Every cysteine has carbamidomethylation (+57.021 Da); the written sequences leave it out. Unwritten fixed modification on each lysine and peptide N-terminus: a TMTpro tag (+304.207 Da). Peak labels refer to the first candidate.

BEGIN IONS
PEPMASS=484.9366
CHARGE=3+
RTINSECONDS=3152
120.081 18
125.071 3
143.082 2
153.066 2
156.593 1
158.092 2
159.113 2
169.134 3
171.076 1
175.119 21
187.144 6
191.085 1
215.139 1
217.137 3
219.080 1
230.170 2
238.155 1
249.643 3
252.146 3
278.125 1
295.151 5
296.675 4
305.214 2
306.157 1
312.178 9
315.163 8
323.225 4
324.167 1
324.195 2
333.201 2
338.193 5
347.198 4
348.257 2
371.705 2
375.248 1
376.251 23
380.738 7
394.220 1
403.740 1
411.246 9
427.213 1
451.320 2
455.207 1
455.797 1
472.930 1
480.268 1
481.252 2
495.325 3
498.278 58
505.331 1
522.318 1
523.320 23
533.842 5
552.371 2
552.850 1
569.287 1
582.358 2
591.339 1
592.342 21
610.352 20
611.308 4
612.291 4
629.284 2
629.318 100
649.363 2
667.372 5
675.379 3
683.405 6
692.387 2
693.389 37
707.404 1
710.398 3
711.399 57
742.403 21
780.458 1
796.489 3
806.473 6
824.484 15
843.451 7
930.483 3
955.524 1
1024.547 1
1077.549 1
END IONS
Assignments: 629.318 y5; 498.278 y4; 711.399 b4; 693.389 b4-18; 376.251 b1; 523.320 b2; 175.119 y1; 592.342 b3-18; 742.403 y6; 610.352 b3; 120.081 imm(F); 824.484 b5; 312.178 y2; 411.246 y3; 315.163 y5^2; 843.451 y7; 806.473 b5-18; 187.144 internal TI-28; 683.405 a4; 295.151 y2-17; 611.308 y5-18; 612.291 y5-17; 249.643 y4^2; 930.483 y8; 796.489 a5; 495.325 a2; 371.705 y6^2; 481.252 y4-17; 305.214 tag ion; 348.257 a1; 158.092 y1-17; 582.358 a3; 219.080 internal MS; 1024.547 b7-18; 156.593 y2^2; 324.167 internal SVH; 955.524 b6; 455.207 internal MSVH; 1077.549 y9; 306.157 y5-18^2; 480.268 y4-18; 191.085 internal MS-28; 215.139 internal TI; 394.220 y3-17
Candidates, best first:
  AFSTIMSVHR	confident
Monoisotopic mass: 1451.7880 Da; Share of listed intensity explained: 85%; Bond coverage: 9 of 9; Source protein: ATP synthase peripheral stalk subunit OSCP, mitochondrial (Atp5po, Q9DB20); Order taken from the database: none

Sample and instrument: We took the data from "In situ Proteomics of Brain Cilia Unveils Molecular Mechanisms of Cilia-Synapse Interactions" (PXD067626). The sample was taken from Mus musculus. Sample details: extract: streptavidin-enriched biotinylated proteins; fraction: fraction 11. Proteolytic enzyme: trypsin. How were the ions fragmented? By HCD.